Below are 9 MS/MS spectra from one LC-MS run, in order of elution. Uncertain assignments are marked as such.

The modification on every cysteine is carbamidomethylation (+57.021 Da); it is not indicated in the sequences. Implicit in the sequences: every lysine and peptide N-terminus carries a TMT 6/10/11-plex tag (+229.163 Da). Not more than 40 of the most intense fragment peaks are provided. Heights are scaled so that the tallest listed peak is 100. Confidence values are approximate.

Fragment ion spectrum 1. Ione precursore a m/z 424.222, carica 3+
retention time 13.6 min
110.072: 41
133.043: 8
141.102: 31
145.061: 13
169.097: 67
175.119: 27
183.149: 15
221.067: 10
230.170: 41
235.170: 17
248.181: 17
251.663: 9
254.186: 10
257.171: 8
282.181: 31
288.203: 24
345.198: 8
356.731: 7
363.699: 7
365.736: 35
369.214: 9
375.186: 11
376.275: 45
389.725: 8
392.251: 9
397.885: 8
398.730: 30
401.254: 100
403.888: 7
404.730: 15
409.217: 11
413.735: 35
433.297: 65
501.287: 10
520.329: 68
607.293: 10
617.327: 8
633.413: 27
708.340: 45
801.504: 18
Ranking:
#1 GICGHNDLR, probability 90%
Modifications: only the fixed ones | Elemental formula: C49[13C]4H88N17[15N]O16S | Explained intensity: 15% | Protein: Acetate kinase (ackA, A0A6P1ZHA9)
Marked peaks:
110.072: 41 (imm(H))
133.043: 8 (imm(C(cam)))
141.102: 31 (none)
145.061: 13 (none)
169.097: 67 (none)
175.119: 27 (y1)
183.149: 15 (none)
221.067: 10 (none)
230.170: 41 (cleaved tag)
235.170: 17 (none)
248.181: 17 (none)
251.663: 9 (none)
254.186: 10 (none)
257.171: 8 (none)
282.181: 31 (none)
288.203: 24 (y2)
345.198: 8 (none)
356.731: 7 (none)
363.699: 7 (none)
365.736: 35 (none)
369.214: 9 (none)
375.186: 11 (none)
376.275: 45 (none)
389.725: 8 (none)
392.251: 9 (none)
397.885: 8 (none)
398.730: 30 (none)
401.254: 100 (none)
403.888: 7 (none)
404.730: 15 (none)
409.217: 11 (none)
413.735: 35 (none)
433.297: 65 (none)
501.287: 10 (none)
520.329: 68 (none)
607.293: 10 (none)
617.327: 8 (b4)
633.413: 27 (none)
708.340: 45 (none)
801.504: 18 (none)

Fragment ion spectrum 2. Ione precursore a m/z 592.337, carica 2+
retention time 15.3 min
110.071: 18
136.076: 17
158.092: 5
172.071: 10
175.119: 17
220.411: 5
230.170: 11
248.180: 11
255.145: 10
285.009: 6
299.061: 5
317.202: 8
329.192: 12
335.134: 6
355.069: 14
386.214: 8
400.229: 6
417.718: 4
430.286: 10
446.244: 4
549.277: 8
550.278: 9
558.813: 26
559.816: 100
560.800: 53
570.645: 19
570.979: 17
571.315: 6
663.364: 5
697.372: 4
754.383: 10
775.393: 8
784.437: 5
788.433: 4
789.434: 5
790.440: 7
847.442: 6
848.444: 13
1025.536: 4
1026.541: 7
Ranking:
#1 SLPAGEQPR, probability 90%
Modifications: only the fixed ones | Elemental formula: C48[13C]4H87N14[15N]O16 | Explained intensity: 16%
Marked peaks:
110.071: 18 (none)
136.076: 17 (none)
158.092: 5 (y1-NH3)
172.071: 10 (none)
175.119: 17 (y1)
220.411: 5 (none)
230.170: 11 (cleaved tag)
248.180: 11 (none)
255.145: 10 (y2-NH3)
285.009: 6 (none)
299.061: 5 (none)
317.202: 8 (b1)
329.192: 12 (none)
335.134: 6 (none)
355.069: 14 (none)
386.214: 8 (none)
400.229: 6 (y3)
417.718: 4 (none)
430.286: 10 (b2)
446.244: 4 (none)
549.277: 8 (none)
550.278: 9 (none)
558.813: 26 (none)
559.816: 100 (none)
560.800: 53 (none)
570.645: 19 (none)
570.979: 17 (none)
571.315: 6 (none)
663.364: 5 (none)
697.372: 4 (none)
754.383: 10 (y7)
775.393: 8 (none)
784.437: 5 (b6)
788.433: 4 (none)
789.434: 5 (none)
790.440: 7 (none)
847.442: 6 (none)
848.444: 13 (none)
1025.536: 4 (none)
1026.541: 7 (none)

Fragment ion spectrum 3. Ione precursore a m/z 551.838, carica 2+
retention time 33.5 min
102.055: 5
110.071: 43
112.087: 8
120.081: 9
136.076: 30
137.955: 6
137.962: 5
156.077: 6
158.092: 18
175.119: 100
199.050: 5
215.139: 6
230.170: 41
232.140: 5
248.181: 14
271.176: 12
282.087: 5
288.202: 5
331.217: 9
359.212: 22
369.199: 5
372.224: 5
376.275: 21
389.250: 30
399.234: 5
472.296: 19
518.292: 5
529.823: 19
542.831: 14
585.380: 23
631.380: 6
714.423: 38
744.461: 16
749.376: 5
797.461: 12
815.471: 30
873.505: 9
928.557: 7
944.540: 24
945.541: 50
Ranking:
#1 ELIETLR, probability 99%
Modifications: only the fixed ones | Elemental formula: C46[13C]4H88N11[15N]O15 | Explained intensity: 62%
Marked peaks:
102.055: 5 (imm(E))
110.071: 43 (none)
112.087: 8 (imm(R-NH3))
120.081: 9 (none)
136.076: 30 (none)
137.955: 6 (none)
137.962: 5 (none)
156.077: 6 (none)
158.092: 18 (y1-NH3)
175.119: 100 (y1)
199.050: 5 (none)
215.139: 6 (TL internal)
230.170: 41 (cleaved tag)
232.140: 5 (none)
248.181: 14 (none)
271.176: 12 (y2-NH3)
282.087: 5 (none)
288.202: 5 (y2)
331.217: 9 (a1)
359.212: 22 (b1)
369.199: 5 (none)
372.224: 5 (y3-NH3)
376.275: 21 (none)
389.250: 30 (y3)
399.234: 5 (none)
472.296: 19 (b2)
518.292: 5 (y4)
529.823: 19 (none)
542.831: 14 (prec-H2O++)
585.380: 23 (b3)
631.380: 6 (y5)
714.423: 38 (b4)
744.461: 16 (y6)
749.376: 5 (none)
797.461: 12 (b5-H2O)
815.471: 30 (b5)
873.505: 9 (none)
928.557: 7 (b6)
944.540: 24 (none)
945.541: 50 (none)

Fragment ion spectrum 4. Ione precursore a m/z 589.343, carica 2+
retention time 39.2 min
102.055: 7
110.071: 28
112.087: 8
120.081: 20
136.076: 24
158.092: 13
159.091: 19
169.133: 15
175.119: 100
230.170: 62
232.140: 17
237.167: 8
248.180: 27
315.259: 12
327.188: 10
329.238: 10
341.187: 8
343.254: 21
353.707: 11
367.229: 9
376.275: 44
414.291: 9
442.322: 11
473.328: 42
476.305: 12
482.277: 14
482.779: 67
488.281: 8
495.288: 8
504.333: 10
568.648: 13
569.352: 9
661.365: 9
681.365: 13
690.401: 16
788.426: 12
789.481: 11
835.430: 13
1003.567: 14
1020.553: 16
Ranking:
#1 IAFEVVDR, probability 99%
Modifications: only the fixed ones | Elemental formula: C51[13C]4H89N12[15N]O15 | Explained intensity: 39% | Protein: Acetoin utilization protein (DQK91_17245, A0A6P1ZGC8)
Marked peaks:
102.055: 7 (imm(E))
110.071: 28 (none)
112.087: 8 (imm(R-NH3))
120.081: 20 (imm(F))
136.076: 24 (none)
158.092: 13 (y1-NH3)
159.091: 19 (none)
169.133: 15 (none)
175.119: 100 (y1)
230.170: 62 (cleaved tag)
232.140: 17 (none)
237.167: 8 (none)
248.180: 27 (none)
315.259: 12 (a1)
327.188: 10 (none)
329.238: 10 (none)
341.187: 8 (none)
343.254: 21 (b1)
353.707: 11 (none)
367.229: 9 (none)
376.275: 44 (none)
414.291: 9 (b2)
442.322: 11 (none)
473.328: 42 (none)
476.305: 12 (none)
482.277: 14 (none)
482.779: 67 (none)
488.281: 8 (y4)
495.288: 8 (none)
504.333: 10 (none)
568.648: 13 (none)
569.352: 9 (none)
661.365: 9 (none)
681.365: 13 (none)
690.401: 16 (b4)
788.426: 12 (none)
789.481: 11 (none)
835.430: 13 (y7)
1003.567: 14 (b7)
1020.553: 16 (none)

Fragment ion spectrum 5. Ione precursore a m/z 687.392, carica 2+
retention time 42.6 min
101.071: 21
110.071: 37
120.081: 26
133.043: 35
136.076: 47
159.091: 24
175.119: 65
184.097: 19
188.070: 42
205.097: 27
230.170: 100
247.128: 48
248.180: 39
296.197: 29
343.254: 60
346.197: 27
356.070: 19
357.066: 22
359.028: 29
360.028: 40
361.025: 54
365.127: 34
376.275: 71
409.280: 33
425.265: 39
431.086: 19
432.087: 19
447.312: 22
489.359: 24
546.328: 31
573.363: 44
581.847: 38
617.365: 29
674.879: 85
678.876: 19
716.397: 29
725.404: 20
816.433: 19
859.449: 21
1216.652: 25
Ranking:
#1 WQVSEILNR, probability 90%
Modifications: only the fixed ones | Elemental formula: C59[13C]4H101N16[15N]O17 | Explained intensity: 17% | Protein: Cyclic nucleotide-binding protein (DQK91_15115, A0A6P1ZHI2)
Marked peaks:
101.071: 21 (imm(Q))
110.071: 37 (none)
120.081: 26 (none)
133.043: 35 (none)
136.076: 47 (none)
159.091: 24 (imm(W))
175.119: 65 (y1)
184.097: 19 (none)
188.070: 42 (none)
205.097: 27 (none)
230.170: 100 (cleaved tag)
247.128: 48 (none)
248.180: 39 (none)
296.197: 29 (none)
343.254: 60 (none)
346.197: 27 (none)
356.070: 19 (none)
357.066: 22 (none)
359.028: 29 (none)
360.028: 40 (none)
361.025: 54 (none)
365.127: 34 (none)
376.275: 71 (none)
409.280: 33 (none)
425.265: 39 (none)
431.086: 19 (none)
432.087: 19 (none)
447.312: 22 (none)
489.359: 24 (none)
546.328: 31 (none)
573.363: 44 (none)
581.847: 38 (none)
617.365: 29 (none)
674.879: 85 (none)
678.876: 19 (prec-NH3++)
716.397: 29 (none)
725.404: 20 (none)
816.433: 19 (none)
859.449: 21 (b5)
1216.652: 25 (none)

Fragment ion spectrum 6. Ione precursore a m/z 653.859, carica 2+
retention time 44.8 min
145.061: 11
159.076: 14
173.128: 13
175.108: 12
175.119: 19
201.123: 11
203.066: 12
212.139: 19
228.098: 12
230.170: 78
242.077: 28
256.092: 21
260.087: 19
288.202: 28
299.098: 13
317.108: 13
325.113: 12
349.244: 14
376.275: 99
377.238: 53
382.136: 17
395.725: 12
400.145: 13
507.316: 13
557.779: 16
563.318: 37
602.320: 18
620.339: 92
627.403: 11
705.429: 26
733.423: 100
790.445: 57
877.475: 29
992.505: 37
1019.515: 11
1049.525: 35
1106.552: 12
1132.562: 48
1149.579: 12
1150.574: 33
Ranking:
#1 FANWAAELR, probability 90%
Modifications: only the fixed ones | Elemental formula: C58[13C]4H92N15[15N]O15 | Explained intensity: 18% | Protein: Adenylosuccinate lyase (DQK91_02565, A0A6P1ZM09)
Marked peaks:
145.061: 11 (none)
159.076: 14 (none)
173.128: 13 (none)
175.108: 12 (none)
175.119: 19 (y1)
201.123: 11 (none)
203.066: 12 (none)
212.139: 19 (none)
228.098: 12 (none)
230.170: 78 (cleaved tag)
242.077: 28 (none)
256.092: 21 (none)
260.087: 19 (none)
288.202: 28 (y2)
299.098: 13 (none)
317.108: 13 (none)
325.113: 12 (none)
349.244: 14 (a1)
376.275: 99 (none)
377.238: 53 (b1)
382.136: 17 (none)
395.725: 12 (none)
400.145: 13 (none)
507.316: 13 (none)
557.779: 16 (none)
563.318: 37 (none)
602.320: 18 (none)
620.339: 92 (none)
627.403: 11 (none)
705.429: 26 (none)
733.423: 100 (none)
790.445: 57 (none)
877.475: 29 (none)
992.505: 37 (none)
1019.515: 11 (b7)
1049.525: 35 (none)
1106.552: 12 (none)
1132.562: 48 (none)
1149.579: 12 (none)
1150.574: 33 (none)

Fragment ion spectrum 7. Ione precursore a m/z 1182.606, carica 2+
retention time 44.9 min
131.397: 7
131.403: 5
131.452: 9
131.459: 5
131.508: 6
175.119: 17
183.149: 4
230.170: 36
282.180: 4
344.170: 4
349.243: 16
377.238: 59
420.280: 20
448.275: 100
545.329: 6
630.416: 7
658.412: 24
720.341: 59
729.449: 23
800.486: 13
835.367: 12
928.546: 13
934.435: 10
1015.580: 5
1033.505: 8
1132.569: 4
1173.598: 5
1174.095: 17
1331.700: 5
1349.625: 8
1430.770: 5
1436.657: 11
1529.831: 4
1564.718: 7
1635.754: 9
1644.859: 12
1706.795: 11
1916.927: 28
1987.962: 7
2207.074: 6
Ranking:
#1 FAPIAAQSGCVVVDNSSAWR, probability 99%
Modifications: only the fixed ones | Elemental formula: C101[13C]4H163N28[15N]O31S | Explained intensity: 93% | Protein: Aspartate-semialdehyde dehydrogenase (asd, A0A6P1ZPW2)
Marked peaks:
131.397: 7 (none)
131.403: 5 (none)
131.452: 9 (none)
131.459: 5 (none)
131.508: 6 (none)
175.119: 17 (y1)
183.149: 4 (none)
230.170: 36 (cleaved tag)
282.180: 4 (API internal)
344.170: 4 (y2-NH3)
349.243: 16 (a1)
377.238: 59 (b1)
420.280: 20 (a2)
448.275: 100 (b2)
545.329: 6 (b3)
630.416: 7 (a4)
658.412: 24 (b4)
720.341: 59 (y6)
729.449: 23 (b5)
800.486: 13 (b6)
835.367: 12 (y7)
928.546: 13 (b7)
934.435: 10 (y8)
1015.580: 5 (b8)
1033.505: 8 (y9)
1132.569: 4 (y10)
1173.598: 5 (prec-H2O++)
1174.095: 17 (prec-NH3++)
1331.700: 5 (b11)
1349.625: 8 (y12)
1430.770: 5 (b12)
1436.657: 11 (y13)
1529.831: 4 (b13)
1564.718: 7 (y14)
1635.754: 9 (y15)
1644.859: 12 (b14)
1706.795: 11 (y16)
1916.927: 28 (y18)
1987.962: 7 (y19)
2207.074: 6 (none)

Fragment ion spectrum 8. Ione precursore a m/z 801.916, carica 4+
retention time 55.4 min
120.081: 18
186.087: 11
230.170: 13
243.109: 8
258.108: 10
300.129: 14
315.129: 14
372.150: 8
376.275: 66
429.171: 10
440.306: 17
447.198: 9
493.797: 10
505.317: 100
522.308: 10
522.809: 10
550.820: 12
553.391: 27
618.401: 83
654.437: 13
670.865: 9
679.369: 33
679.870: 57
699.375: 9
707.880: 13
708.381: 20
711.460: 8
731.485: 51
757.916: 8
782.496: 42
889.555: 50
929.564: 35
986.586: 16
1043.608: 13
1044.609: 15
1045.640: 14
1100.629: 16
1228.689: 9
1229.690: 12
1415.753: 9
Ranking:
#1 EANPDVFYM[+15.9949]SLQNSSSGALM[+15.9949]LIQAK, probability 60%
#2 QLEKIGMGGMDDNIFGVMMGDMK, probability 15%
More than one peptide fits the precursor and some of the fragments.
Marked peaks (best match):
120.081: 18 (imm(F))
186.087: 11 (none)
230.170: 13 (cleaved tag)
243.109: 8 (none)
258.108: 10 (none)
300.129: 14 (none)
315.129: 14 (none)
372.150: 8 (none)
376.275: 66 (y1)
429.171: 10 (none)
440.306: 17 (none)
447.198: 9 (none)
493.797: 10 (none)
505.317: 100 (none)
522.308: 10 (none)
522.809: 10 (y7-NH3++)
550.820: 12 (none)
553.391: 27 (none)
618.401: 83 (none)
654.437: 13 (none)
670.865: 9 (none)
679.369: 33 (none)
679.870: 57 (none)
699.375: 9 (none)
707.880: 13 (none)
708.381: 20 (none)
711.460: 8 (none)
731.485: 51 (none)
757.916: 8 (none)
782.496: 42 (none)
889.555: 50 (none)
929.564: 35 (none)
986.586: 16 (none)
1043.608: 13 (none)
1044.609: 15 (none)
1045.640: 14 (none)
1100.629: 16 (none)
1228.689: 9 (none)
1229.690: 12 (none)
1415.753: 9 (none)

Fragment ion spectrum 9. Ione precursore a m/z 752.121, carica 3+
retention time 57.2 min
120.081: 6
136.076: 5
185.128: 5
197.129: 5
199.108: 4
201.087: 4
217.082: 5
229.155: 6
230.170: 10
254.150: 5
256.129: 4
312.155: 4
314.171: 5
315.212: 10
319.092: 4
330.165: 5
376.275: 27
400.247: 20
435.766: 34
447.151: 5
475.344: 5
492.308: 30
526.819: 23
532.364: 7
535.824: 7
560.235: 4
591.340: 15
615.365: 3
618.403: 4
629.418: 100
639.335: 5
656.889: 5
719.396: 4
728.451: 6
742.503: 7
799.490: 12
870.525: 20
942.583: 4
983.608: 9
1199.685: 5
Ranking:
#1 LNASLAALSELAELPGVK, probability 99%
Modifications: only the fixed ones | Elemental formula: C96[13C]8H178N22[15N]2O30 | Explained intensity: 58% | Protein: Indolepyruvate oxidoreductase subunit IorA (iorA, A0ABX6NCR0)
Marked peaks:
120.081: 6 (none)
136.076: 5 (none)
185.128: 5 (LA internal)
197.129: 5 (none)
199.108: 4 (none)
201.087: 4 (AE internal)
217.082: 5 (SE internal)
229.155: 6 (none)
230.170: 10 (cleaved tag)
254.150: 5 (PGV internal)
256.129: 4 (none)
312.155: 4 (LSE-H2O internal)
314.171: 5 (ELA internal)
315.212: 10 (y4++)
319.092: 4 (none)
330.165: 5 (LSE internal)
376.275: 27 (y1)
400.247: 20 (none)
435.766: 34 (none)
447.151: 5 (none)
475.344: 5 (y2)
492.308: 30 (none)
526.819: 23 (none)
532.364: 7 (y3)
535.824: 7 (none)
560.235: 4 (none)
591.340: 15 (none)
615.365: 3 (b4)
618.403: 4 (none)
629.418: 100 (y4)
639.335: 5 (none)
656.889: 5 (none)
719.396: 4 (none)
728.451: 6 (b5)
742.503: 7 (y5)
799.490: 12 (b6)
870.525: 20 (b7)
942.583: 4 (y7)
983.608: 9 (b8)
1199.685: 5 (b10)

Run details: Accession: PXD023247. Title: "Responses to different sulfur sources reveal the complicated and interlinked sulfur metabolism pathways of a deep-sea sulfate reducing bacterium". Source species: Oceanidesulfovibrio marinus. Recorded for this sample: run type: fraction series; strain: CS1; material: cells. Enzyme: trypsin. Setup: Q Exactive Plus, HCD.